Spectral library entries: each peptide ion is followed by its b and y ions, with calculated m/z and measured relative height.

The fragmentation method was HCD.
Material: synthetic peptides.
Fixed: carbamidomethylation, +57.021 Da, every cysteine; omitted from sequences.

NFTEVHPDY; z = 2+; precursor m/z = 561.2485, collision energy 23
182.081 20 y1
262.119 335 b2
297.108 5 y2
363.166 45 b3
394.161 110 y3
430.693 15 y7²⁺
470.712 9 b8²⁺
492.209 17 b4
504.227 87 y8²⁺
531.220 77 y4
591.277 10 b5
630.288 99 y5
728.336 25 b6
759.331 184 y6
860.378 999 y7
940.416 9 b8
1007.447 35 y8

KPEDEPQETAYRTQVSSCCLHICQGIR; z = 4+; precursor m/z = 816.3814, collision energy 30
175.119 274 y1
226.155 335 b2
355.198 66 b3
442.232 326 y7²⁺
470.225 156 b4
599.267 281 b5
633.314 549 y5
658.805 36 y10²⁺
702.321 44 y11²⁺
746.398 571 y6
770.702 240 y19³⁺
795.371 60 y13²⁺
813.716 48 y20³⁺
839.709 218 b21³⁺
877.404 168 b22³⁺
883.457 466 y7
886.926 71 b15²⁺
888.753 999 y22³⁺
931.767 281 y23³⁺
953.421 52 b8
970.109 215 y24³⁺
996.541 56 y8
1013.124 431 y25³⁺
1045.474 813 y26³⁺
1054.469 139 b9
1155.549 70 y19²⁺
1190.531 192 b20²⁺
1332.626 201 y22²⁺

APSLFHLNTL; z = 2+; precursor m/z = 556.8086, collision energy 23
132.102 79 y1
169.097 215 b2
233.150 245 y2
256.129 85 b3
347.193 57 y3
369.213 68 b4
383.716 5 b7²⁺
440.737 129 b8²⁺
460.277 32 y4
472.764 34 y8²⁺
491.261 482 b9²⁺
516.282 47 b5
521.290 999 y9²⁺
597.336 105 y5
653.341 71 b6
744.404 154 y6
766.425 103 b7
857.488 77 y7
880.468 197 b8
944.520 405 y8
981.515 82 b9
1041.573 44 y9

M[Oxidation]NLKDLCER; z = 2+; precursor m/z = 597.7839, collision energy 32
175.119 176 y1
262.086 497 b2
304.162 72 y2
375.170 253 b3
410.703 125 y6²⁺
464.192 190 y3
467.245 156 y7²⁺
503.265 6 b4
524.266 143 y8²⁺
577.276 513 y4
618.292 70 b5
692.303 999 y5
731.376 20 b6
820.398 807 y6
891.406 9 b7
933.482 352 y7
1020.449 14 b8
1047.525 91 y8

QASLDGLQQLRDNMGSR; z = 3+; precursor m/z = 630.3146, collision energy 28
175.119 38 y1
200.103 108 b2
287.135 19 b3
319.172 14 y3
418.196 48 y7²⁺
474.738 137 y8²⁺
538.767 96 y9²⁺
564.256 58 y5
602.796 251 y10²⁺
659.338 99 y11²⁺
687.849 985 y12²⁺
745.362 999 y13²⁺
801.904 209 y14²⁺
845.420 767 y15²⁺
880.939 162 y16²⁺

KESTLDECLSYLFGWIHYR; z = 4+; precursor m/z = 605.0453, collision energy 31
173.092 51 b3²⁺
175.119 237 y1
238.124 55 y3²⁺
258.145 147 b2
337.671 57 b6²⁺
338.182 285 y2
387.706 76 y5²⁺
402.193 150 b7²⁺
416.217 314 y6²⁺
446.225 200 b4
475.241 472 y3
489.751 871 y7²⁺
546.293 911 y8²⁺
559.309 517 b5
588.325 484 y4
627.825 548 y9²⁺
671.341 999 y10²⁺
674.336 651 b6
727.883 292 y11²⁺
774.405 221 y5
803.378 435 b7
807.898 135 y12²⁺
831.426 915 y6
963.409 512 b8
978.494 777 y7
1076.493 88 b9
1091.578 266 y8

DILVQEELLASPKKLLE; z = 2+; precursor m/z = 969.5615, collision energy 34
148.060 26 y1
229.118 757 b2
261.145 64 y2
342.202 999 b3
374.229 12 y3
441.271 255 b4
443.274 4 y8²⁺
502.324 107 y4
569.329 39 b5
620.879 4 y11²⁺
630.419 26 y5
685.401 12 y12²⁺
698.372 68 b6
727.471 247 y6
749.430 37 y13²⁺
798.964 52 y14²⁺
814.503 165 y7
827.415 94 b7
839.493 18 b15²⁺
855.506 36 y15²⁺
885.540 132 y8
896.035 10 b16²⁺
912.048 6 y16²⁺
940.499 69 b8
998.624 95 y9
1053.583 22 b9
1111.708 65 y10
1124.620 29 b10
1240.751 56 y11
1369.794 52 y12
1497.852 21 y13

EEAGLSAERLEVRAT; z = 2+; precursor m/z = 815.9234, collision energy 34
120.066 43 y1
191.103 63 y2
259.092 404 b2
330.130 86 b3
347.204 110 y3
387.151 183 b4
422.754 293 y7²⁺
446.272 999 y4
487.275 23 y8²⁺
500.235 54 b5
522.793 57 y9²⁺
566.309 64 y10²⁺
575.315 119 y5
587.267 15 b6
593.291 13 b11²⁺
622.852 38 y11²⁺
651.362 73 y12²⁺
686.881 861 y13²⁺
688.399 196 y6
720.876 646 b13²⁺
751.402 395 y14²⁺
756.394 261 b14²⁺
787.347 16 b8
844.500 44 y7
943.448 99 b9
1044.580 17 y9
1056.532 68 b10
1131.612 30 y10
1185.575 462 b11

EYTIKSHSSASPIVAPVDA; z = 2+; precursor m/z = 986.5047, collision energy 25
293.113 15 b2
394.161 16 b3
401.203 999 y4
472.240 461 y5
571.309 66 y6
644.812 30 b12²⁺
701.354 60 b13²⁺
750.888 171 b14²⁺
781.445 127 y8
786.407 375 b15²⁺
834.933 63 b16²⁺
840.452 29 y17²⁺
859.431 35 b7
868.477 53 y9
884.467 210 b17²⁺
941.981 207 b18²⁺
946.463 19 b8
1104.532 67 b10
1191.564 117 b11
1337.670 17 y14
1401.701 93 b13
1500.769 213 b14
1571.806 348 b15